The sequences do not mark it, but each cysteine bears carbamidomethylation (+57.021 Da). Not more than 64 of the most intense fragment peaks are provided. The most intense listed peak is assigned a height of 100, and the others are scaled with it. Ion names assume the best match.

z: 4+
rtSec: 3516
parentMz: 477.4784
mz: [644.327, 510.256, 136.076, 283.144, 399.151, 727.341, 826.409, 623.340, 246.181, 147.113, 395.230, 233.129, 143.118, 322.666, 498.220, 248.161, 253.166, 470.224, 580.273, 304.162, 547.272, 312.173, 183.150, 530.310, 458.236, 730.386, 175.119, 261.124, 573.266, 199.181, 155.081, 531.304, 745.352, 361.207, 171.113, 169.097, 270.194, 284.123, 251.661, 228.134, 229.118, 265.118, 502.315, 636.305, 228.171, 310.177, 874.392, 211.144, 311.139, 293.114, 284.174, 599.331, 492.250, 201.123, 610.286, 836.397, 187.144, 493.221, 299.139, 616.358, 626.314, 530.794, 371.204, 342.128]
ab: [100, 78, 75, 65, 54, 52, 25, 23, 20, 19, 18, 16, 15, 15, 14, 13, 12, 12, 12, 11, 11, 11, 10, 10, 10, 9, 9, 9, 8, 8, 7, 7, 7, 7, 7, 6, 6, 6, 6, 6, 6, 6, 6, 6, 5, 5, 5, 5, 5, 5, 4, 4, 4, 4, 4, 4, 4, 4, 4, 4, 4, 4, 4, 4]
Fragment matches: 147.113 y_1 +K; 284.174 y_2 +H; 371.204 y_3 +S; 458.236 y_4 +S; 573.266 y_5 +D; 745.352 y_7 +TA; 874.392 y_8 +E; 270.194 b_2 +LR; 530.310 b_4 +PY; 727.341 y_7-H2O; 493.221 y_9-H2O++; 253.166 b_2-NH3; 175.119 b_3-H2O++; 502.315 a_4; 636.305 prec+++; 136.076 imm(Y)
Match: LRPYNPYEETADSSHK
Posterior probability: 0.99
Modified residues: none; Chemical formula: C83H123N23O29; Precursor mass error: -0.6 ppm; Matched intensity: 26%; Cleavages seen: 9 of 15; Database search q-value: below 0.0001; Observed mass: 1905.884 Da; Order taken from the database: L1-R2, P3-Y4, N5-E8, T10-A11

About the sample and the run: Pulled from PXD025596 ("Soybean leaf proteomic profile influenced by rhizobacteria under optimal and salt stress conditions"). The sample derives from Glycine max. Conditions of this sample: material: leaf; setting: growth chamber, vermiculite; time: 28 days after planting. The digestion used trypsin. Mass spectrometer used: Q Exactive HF.